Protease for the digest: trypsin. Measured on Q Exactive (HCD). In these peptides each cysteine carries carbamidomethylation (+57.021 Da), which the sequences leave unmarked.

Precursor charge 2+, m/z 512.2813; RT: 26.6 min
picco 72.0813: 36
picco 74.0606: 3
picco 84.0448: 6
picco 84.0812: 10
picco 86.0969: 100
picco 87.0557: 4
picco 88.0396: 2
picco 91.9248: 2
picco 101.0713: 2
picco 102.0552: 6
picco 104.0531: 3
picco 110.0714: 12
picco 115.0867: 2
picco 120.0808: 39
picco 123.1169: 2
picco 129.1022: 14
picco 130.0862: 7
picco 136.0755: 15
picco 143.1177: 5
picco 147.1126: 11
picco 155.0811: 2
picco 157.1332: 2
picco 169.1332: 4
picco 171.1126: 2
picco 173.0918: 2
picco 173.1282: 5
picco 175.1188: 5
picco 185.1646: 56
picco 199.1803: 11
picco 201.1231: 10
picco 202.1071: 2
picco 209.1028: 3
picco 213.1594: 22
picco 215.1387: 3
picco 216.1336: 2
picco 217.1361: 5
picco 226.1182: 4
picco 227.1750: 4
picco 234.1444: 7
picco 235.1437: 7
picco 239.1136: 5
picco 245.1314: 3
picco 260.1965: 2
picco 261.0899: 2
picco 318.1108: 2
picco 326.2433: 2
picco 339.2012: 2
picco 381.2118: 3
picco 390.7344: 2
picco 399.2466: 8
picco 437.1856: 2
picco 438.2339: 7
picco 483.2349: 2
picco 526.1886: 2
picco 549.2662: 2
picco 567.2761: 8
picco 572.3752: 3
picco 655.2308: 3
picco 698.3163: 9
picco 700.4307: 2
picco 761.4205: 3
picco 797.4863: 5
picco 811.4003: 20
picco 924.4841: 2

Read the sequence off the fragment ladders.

The 2+ precursor at m/z 512.2813 corresponds to a neutral mass of 1022.548 Da.

Starting from water plus a proton (19.018), the y series reads from the C-terminus:
y1 147.1126: +128.0948 = K
y2 234.1444: +87.0318 = S
y3 381.2118: +147.0674 = F
y4 438.2339: +57.0221 = G
y5 567.2761: +129.0422 = E
y6 698.3163: +131.0402 = M
y7 811.4003: +113.0840 = L/I
y8 924.4841: +113.0838 = L/I
How far from the last y ion to MH+? 99.07 = V

b ladder, read from the N-terminal end, beginning with a proton (1.007):
b2 213.1594: +212.1521 = possibly L/I + V
b3 326.2433: +113.0839 = L/I

Match = VILMEGFSK, mass (calc.) = 1022.547 Da. The mass differences alone cannot distinguish L from I.

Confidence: very high, 99%
Assignments: V immonium = 72.0813 | E-H2O immonium = 84.0448 | K-NH3 immonium = 84.0812 | L/I immonium = 86.0969 | E immonium = 102.0552 | M immonium = 104.0531 | F immonium = 120.0808 | y1-H2O = 129.1022 | y1-NH3 = 130.0862 | y1 = 147.1126 | a2 = 185.1646 | IL-CO internal = 199.1803 | b2 = 213.1594 | y2-H2O = 216.1336 | LM-CO internal = 217.1361 | IL internal = 227.1750 | y2 = 234.1444 | LM internal = 245.1314 | ME internal = 261.0899 | MEG internal = 318.1108 | b3 = 326.2433 | y3 = 381.2118 | y4 = 438.2339 | y5-H2O = 549.2662 | y5 = 567.2761 | y6 = 698.3163 | y7 = 811.4003 | y8 = 924.4841